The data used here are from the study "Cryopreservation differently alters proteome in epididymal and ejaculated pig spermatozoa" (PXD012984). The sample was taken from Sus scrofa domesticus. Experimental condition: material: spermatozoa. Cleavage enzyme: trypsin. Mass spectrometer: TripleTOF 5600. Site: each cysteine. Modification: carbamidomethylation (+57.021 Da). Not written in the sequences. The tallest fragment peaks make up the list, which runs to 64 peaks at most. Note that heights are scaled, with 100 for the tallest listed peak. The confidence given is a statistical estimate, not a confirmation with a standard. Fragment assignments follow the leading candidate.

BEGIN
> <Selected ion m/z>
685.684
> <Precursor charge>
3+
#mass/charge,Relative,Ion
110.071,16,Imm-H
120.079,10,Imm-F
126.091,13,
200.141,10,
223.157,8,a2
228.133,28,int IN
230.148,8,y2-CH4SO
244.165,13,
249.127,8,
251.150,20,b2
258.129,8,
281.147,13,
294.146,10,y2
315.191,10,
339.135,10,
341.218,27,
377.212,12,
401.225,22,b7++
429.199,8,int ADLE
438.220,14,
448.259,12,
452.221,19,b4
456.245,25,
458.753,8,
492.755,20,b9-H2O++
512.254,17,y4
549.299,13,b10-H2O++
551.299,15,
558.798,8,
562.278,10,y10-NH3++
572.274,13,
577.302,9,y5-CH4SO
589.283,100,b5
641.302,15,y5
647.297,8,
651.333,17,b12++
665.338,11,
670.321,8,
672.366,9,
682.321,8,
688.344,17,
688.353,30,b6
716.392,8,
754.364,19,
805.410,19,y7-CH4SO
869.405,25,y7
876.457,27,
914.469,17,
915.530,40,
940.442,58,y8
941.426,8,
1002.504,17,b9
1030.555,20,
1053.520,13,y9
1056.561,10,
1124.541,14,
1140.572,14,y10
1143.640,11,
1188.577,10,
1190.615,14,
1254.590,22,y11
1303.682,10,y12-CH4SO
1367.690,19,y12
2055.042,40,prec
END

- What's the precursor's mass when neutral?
  From (m/z − 1.00728) × 3 we get 2054.030 Da.

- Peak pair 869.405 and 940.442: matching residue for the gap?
  That is a gap of 71.037, so it matches alanine (A) (residue mass 71.037).

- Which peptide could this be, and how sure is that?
  HLSNHVINSLADLEAFM[Oxidation]K - 0.99

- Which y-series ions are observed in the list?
  y2, y4, y5, y7, y8, y9, y10, y11 and y12.

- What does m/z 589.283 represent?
  m/z 589.283, ion b5, the first 5 residues (HLSNH), charge 1+.

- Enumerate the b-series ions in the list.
  b2, b4, b5, b6, b7, b9 and b12.